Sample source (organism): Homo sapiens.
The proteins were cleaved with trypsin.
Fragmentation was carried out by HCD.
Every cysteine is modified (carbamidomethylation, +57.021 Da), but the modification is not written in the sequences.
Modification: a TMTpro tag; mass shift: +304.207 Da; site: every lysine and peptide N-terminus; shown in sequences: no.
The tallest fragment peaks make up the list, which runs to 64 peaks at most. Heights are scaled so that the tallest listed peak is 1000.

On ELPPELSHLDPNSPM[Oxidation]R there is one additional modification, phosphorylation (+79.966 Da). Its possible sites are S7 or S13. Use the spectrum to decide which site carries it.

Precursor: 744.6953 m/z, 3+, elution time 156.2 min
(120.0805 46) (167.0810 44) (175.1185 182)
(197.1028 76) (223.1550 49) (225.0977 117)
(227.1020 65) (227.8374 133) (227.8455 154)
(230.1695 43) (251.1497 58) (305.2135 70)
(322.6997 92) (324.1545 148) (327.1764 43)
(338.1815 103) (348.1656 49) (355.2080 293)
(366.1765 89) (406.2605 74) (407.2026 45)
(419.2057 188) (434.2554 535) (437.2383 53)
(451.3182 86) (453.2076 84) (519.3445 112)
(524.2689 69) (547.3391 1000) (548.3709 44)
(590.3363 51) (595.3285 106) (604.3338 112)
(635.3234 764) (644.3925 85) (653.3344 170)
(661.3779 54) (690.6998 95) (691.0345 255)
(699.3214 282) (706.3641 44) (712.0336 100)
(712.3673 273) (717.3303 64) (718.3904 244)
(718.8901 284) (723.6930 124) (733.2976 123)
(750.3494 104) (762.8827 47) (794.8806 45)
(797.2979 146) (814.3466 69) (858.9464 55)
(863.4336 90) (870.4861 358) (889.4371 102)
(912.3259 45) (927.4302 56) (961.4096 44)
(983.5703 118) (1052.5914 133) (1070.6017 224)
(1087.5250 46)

The ion evidence from b10(2+) at 718.3904, y6 at 797.2979 and b7 at 1070.6017 matches a modified S13 and not a modification on S7. The modified site is S13, giving ELPPELSHLDPNS[Phospho]PM[Oxidation]R.

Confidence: confident
Fragment ions: 175.1185 = y1, 419.2057 = y3, 797.2979 = y6, 912.3259 = y7, 434.2554 = b1, 547.3391 = b2, 644.3925 = b3, 870.4861 = b5, 983.5703 = b6, 1070.6017 = b7, 604.3338 = b8(2+), 718.3904 = b10(2+), 355.2080 = y3-CH4SO, 699.3214 = y6-H3PO4, 733.2976 = y6-CH4SO, 814.3466 = y7-H3PO4, 927.4302 = y8-H3PO4, 961.4096 = y8-CH4SO, 1052.5914 = b7-H2O, 595.3285 = b8-H2O(2+), 406.2605 = a1, 519.3445 = a2, 712.0336 = prec-H3PO4(3+), 197.1028 = internal-SH-CO, 223.1550 = internal-HL-CO, 225.0977 = internal-SH, 227.1020 = internal-PE, 251.1497 = internal-HL, 324.1545 = internal-PPE, 338.1815 = internal-LSH, 366.1765 = internal-HLD, 437.2383 = internal-LPPE, 453.2076 = internal-SHLD, 524.2689 = internal-PPELS, 305.2135 = tag ion, 718.8901 = b10(2+) 13C